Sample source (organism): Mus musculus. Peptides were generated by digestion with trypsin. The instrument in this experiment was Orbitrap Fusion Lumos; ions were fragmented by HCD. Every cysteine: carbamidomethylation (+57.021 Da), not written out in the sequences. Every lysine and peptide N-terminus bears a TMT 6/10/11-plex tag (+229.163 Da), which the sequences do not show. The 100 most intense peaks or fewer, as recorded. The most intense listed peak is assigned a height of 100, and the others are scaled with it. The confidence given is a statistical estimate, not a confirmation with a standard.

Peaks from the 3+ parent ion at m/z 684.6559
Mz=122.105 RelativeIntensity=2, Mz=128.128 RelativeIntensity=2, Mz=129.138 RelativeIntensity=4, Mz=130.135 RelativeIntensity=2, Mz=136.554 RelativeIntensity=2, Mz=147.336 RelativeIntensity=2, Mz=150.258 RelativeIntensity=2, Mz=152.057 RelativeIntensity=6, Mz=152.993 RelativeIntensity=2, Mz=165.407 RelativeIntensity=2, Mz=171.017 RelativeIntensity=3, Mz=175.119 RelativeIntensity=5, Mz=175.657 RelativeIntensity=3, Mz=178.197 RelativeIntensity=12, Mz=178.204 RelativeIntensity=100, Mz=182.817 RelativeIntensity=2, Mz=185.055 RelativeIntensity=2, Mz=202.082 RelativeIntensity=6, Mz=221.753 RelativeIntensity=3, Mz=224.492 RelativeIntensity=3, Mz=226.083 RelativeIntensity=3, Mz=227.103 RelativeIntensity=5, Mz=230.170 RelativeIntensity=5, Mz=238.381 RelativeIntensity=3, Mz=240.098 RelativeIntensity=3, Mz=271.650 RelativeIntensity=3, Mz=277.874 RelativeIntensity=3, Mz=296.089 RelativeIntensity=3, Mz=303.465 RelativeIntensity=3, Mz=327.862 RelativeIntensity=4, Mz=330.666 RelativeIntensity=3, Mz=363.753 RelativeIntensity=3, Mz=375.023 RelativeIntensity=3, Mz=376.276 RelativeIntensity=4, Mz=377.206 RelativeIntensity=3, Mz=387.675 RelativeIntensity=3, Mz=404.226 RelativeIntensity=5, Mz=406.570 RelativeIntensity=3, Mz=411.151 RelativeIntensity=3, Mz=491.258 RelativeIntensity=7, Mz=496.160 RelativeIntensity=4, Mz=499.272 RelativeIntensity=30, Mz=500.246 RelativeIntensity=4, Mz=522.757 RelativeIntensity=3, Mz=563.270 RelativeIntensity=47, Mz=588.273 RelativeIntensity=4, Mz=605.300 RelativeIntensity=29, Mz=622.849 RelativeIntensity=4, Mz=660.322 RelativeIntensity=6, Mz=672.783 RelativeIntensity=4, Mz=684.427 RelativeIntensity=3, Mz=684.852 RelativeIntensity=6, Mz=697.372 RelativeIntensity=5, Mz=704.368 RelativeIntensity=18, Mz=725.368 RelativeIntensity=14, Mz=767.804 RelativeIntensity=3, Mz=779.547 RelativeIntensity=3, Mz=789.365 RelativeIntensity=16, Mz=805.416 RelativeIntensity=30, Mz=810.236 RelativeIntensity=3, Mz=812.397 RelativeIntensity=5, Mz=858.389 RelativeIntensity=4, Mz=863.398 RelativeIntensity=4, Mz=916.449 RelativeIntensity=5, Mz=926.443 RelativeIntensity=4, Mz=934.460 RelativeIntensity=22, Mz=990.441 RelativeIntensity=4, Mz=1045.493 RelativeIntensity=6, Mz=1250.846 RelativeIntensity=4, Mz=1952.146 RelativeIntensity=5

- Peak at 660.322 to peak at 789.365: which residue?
  The separation is 129.043, consistent with glutamate (E) at residue mass 129.043.

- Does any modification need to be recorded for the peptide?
  Yes - oxidation on M1.

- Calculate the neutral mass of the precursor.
  Computed: 2050.946 Da. Method: (m/z − 1.00728) × 3.

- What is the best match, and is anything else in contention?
  M(+15.99)ADPESNQETVNSSAAR
Conf.: firm, 99%

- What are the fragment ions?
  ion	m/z
tag reporter	128.128
tag reporter	129.138
tag reporter	130.135
y1	175.119
int. SN	202.082
int. PE	227.103
whole tag	230.170
b1	377.206
y4	404.226
y5	491.258
b3-CH4SO	499.272
y10-H2O 2+	522.757
b3	563.270
y6-NH3	588.273
y6	605.300
b4	660.322
y7	704.368
b5-CH4SO	725.368
b5	789.365
y8	805.416
b6-CH4SO	812.397
b6-H2O	858.389
y9-H2O	916.449
b7-CH4SO	926.443
y9	934.460
b7	990.441
y10-NH3	1045.493

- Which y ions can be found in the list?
  y1, y4, y5, y6, y7, y8 and y9.

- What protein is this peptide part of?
  E3 ubiquitin-protein ligase TRIP12 (Trip12, G5E870), residues 356 to 372.